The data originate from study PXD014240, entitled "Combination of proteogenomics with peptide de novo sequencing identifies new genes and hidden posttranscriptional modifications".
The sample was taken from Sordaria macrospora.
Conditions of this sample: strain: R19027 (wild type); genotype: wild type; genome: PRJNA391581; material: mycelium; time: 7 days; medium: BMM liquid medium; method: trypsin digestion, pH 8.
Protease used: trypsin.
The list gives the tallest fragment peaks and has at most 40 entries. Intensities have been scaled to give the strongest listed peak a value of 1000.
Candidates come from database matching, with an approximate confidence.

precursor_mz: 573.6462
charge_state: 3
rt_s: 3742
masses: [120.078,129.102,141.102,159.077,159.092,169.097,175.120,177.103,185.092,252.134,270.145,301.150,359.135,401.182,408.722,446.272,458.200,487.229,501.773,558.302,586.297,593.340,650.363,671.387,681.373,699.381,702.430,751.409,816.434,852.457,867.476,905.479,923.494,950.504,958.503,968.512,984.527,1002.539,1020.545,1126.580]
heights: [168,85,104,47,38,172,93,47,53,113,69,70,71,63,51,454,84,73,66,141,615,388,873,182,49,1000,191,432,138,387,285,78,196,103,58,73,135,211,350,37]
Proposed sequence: KGDWVIPATTGFGTLR (very high, 99%)
Mods: none
Elemental formula: C79H123N21O22
Calculated monoisotopic mass: 1717.9152 Da
Error: +0.9 ppm
Ion assignments: internal TG 159.077; imm(W) 159.092; b2-NH3 169.097; y1 175.120; internal PAT-H2O 252.134; internal PAT 270.145; b3 301.150; internal GDW 359.135; internal DWV 401.182; y4 446.272; internal GDWV 458.200; b4 487.229; y10-H2O²⁺ 501.773; a5 558.302; b5 586.297; y5 593.340; y6 650.363; a6 671.387; b6-H2O 681.373; b6 699.381; y7 751.409; y8 852.457; b8 867.476; y9-H2O 905.479; y9 923.494; b9-H2O 950.504; b9 968.512; y10-H2O 1002.539; y10 1020.545; b11 1126.580